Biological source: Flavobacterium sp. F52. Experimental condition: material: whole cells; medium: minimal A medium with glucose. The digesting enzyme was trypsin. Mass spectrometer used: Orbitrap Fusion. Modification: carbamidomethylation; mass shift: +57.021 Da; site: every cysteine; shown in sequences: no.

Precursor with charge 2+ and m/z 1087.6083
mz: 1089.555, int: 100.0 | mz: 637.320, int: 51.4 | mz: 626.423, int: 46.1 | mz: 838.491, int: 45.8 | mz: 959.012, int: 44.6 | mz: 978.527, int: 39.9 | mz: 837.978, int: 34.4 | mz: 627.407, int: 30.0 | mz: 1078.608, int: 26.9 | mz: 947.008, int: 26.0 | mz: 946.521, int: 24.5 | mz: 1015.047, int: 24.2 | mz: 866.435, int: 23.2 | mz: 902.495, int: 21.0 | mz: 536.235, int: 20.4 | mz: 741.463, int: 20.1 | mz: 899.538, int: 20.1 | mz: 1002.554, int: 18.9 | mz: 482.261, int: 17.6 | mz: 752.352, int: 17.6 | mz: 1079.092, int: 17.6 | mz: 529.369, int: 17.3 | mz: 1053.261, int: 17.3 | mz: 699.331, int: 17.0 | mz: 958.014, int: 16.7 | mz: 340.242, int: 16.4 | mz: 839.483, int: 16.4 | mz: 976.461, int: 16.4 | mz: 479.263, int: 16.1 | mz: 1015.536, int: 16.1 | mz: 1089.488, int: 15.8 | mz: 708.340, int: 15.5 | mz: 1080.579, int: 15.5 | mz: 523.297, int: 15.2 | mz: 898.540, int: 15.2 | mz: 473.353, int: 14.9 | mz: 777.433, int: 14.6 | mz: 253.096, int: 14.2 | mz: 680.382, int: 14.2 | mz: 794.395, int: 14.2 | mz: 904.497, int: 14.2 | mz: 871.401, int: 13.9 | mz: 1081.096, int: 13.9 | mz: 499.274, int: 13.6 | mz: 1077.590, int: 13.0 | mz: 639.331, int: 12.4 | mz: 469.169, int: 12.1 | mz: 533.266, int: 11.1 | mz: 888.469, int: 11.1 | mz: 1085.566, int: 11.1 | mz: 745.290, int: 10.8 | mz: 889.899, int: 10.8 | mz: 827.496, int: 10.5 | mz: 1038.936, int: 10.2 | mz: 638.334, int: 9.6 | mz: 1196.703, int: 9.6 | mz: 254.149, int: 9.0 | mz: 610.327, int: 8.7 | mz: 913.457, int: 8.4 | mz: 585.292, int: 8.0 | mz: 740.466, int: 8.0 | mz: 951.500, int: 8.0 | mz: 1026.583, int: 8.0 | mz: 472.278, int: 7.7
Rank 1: GIISEHDLIVAQASNPGVLIK 99%
Calculated mass: 2173.2107 Da
Precursor error: -4.0 ppm
Bond coverage: 14 of 20
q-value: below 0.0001
Measured neutral mass: 2173.202 Da
Order taken from the database: G1-I2, I3-S4, G17-L19, I20-K21
Assigned peaks: int(PGV) = 254.149, int(SEHD) = 469.169, int(HDLI) = 479.263, b5-H2O+ = 482.261, y5+ = 529.369, y6+ = 626.423, b6+ = 637.320, y7+ = 740.466, b7+ = 752.352, y8+ = 827.496, y16++ = 837.978, y9+ = 898.540, y17++ = 902.495, b19++ = 958.014, b9+ = 978.527, y19++ = 1002.554, y10+ = 1026.583, b10+ = 1077.590, parent-H2O++ = 1078.608, parent-NH3++ = 1079.092, y12+ = 1196.703